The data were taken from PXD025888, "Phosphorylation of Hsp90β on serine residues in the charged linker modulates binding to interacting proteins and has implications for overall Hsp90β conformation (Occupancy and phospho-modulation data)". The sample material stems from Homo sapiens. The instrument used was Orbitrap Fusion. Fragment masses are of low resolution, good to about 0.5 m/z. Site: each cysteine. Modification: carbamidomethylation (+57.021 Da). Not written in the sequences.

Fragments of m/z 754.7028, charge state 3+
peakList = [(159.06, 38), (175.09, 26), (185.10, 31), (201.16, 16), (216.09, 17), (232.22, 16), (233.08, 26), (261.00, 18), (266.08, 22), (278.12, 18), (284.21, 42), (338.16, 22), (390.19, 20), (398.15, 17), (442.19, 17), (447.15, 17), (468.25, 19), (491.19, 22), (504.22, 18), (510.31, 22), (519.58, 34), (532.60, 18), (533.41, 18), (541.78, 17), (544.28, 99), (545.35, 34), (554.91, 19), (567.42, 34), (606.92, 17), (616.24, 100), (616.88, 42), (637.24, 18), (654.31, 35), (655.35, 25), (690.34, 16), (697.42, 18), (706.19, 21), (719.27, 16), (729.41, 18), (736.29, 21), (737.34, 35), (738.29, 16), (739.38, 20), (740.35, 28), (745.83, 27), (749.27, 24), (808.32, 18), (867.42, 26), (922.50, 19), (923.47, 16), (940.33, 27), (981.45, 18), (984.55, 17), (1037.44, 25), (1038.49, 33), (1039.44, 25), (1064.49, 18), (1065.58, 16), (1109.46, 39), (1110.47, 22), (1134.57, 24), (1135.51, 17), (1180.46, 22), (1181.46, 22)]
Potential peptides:
- K(+8)LGEMWNNTAADDK(+8)QPYEK(+8) [almost certain]
Elemental formula: C79[13C]18H148N20[15N]6O33S
Matched intensity: 38%
Backbone bonds with an ion: 12 of 18
Protein match: High mobility group protein B1 (HMGB1, P09429)
Residues: 128-146
Precursor neutral mass: 2261.087 Da
Stretches of unproven order: K1-M5, K14-Q15, E18-K19
Interpreted peaks: y(2) at 284.21, y(3) at 447.15, y(4) at 544.28, y(6) at 808.32, y(7) at 923.47, y(8) at 1038.49, y(9) at 1109.46, y(10) at 1180.46, y(13)+++ at 504.22, b(5) at 567.42, b(7) at 867.42, b(8) at 981.45, b(8)++ at 491.19, b(9)++ at 541.78, b(2)-H2O at 232.22, b(9)-H2O at 1064.49, y(5)-H2O or b(17)-H2O+++ at 654.31, W immonium at 159.06, y(4) isotope at 545.35, y(8) isotope at 1039.44, y(9) isotope at 1110.47